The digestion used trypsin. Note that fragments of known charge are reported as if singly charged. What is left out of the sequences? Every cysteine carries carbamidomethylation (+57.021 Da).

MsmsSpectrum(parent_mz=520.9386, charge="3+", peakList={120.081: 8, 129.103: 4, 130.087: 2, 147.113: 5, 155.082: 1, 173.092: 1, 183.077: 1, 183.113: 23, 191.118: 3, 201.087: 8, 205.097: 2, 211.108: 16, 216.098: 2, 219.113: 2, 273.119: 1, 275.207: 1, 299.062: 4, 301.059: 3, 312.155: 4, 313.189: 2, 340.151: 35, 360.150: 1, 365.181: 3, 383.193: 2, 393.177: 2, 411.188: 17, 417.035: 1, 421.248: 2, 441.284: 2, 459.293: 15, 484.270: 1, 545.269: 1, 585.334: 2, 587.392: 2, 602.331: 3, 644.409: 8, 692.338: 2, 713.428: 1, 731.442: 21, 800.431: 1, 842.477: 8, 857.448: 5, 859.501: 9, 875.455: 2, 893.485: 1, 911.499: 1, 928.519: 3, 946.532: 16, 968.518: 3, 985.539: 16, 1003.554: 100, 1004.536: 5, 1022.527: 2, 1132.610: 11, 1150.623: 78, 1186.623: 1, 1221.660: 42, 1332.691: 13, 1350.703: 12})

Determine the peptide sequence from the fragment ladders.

The precursor m/z of 520.9386 at charge 3+ translates to a neutral mass of 1559.794 Da.

Reading the y ions from the C-terminus, with water plus a proton (19.018) as the start:
y1 147.113: +128.095 = K
y2 275.207: +128.094 = K
y4 459.293: +184.086 = a gap that may be P + S (this step gives no order)
y5 587.392: +128.099 = K
y6 644.409: +57.017 = G
y7 731.442: +87.033 = S
y8 859.501: +128.059 = Q
y9 946.532: +87.031 = S
y10 1003.554: +57.022 = G
y11 1150.623: +147.069 = F
y12 1221.660: +71.037 = A
y13 1350.703: +129.043 = E
Subtracting the last y ion from MH+: 210.10 = an unread stretch

The b-ion series, read from the N-terminus, with a start of 1.007 (one proton):
b(n) 211.108: +210.101 = an unread stretch
b(n) 340.151: +129.043 = E
b(n) 411.188: +71.037 = A

Partial sequence: <210.101>EAFGSQSGK<184.086>KK.

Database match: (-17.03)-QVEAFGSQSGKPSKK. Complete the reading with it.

210.101: (-17.03)-QV, 210.100 by calculation
184.086: PS, 184.085 by calculation
Calculated mass 1559.794 Da; observed 1559.794 Da.

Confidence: firm, 99%
What each peak is: 147.113 = y1+ +K, 275.207 = y2+ +K, 459.293 = y4+ +PS, 587.392 = y5+ +K, 644.409 = y6+ +G, 731.442 = y7+ +S, 859.501 = y8+ +Q, 946.532 = y9+ +S, 1003.554 = y10+ +G, 1150.623 = y11+ +F, 1221.660 = y12+ +A, 1350.703 = y13+ +E, 211.108 = b2+ +(-17.03)-QV, 340.151 = b3+ +E, 411.188 = b4+ +A, 129.103 = y1-H2O+, 130.087 = y1-NH3+, 441.284 = y4-H2O+, 713.428 = y7-H2O+, 842.477 = y8-NH3+, 421.248 = y8-H2O++, 928.519 = y9-H2O+, 985.539 = y10-H2O+, 1132.610 = y11-H2O+, 602.331 = y12-H2O++, 1332.691 = y13-H2O+, 393.177 = b4-H2O+, 183.113 = a2+, 312.155 = a3+, 383.193 = a4+, 173.092 = EA-CO internal, 183.077 = EA-H2O internal, 191.118 = AF-CO internal, 201.087 = EA internal, 205.097 = FG internal, 216.098 = SQ internal, 219.113 = AF internal, 273.119 = GSQ internal, 313.189 = KPS internal, 360.150 = GSQS internal, 120.081 = immonium F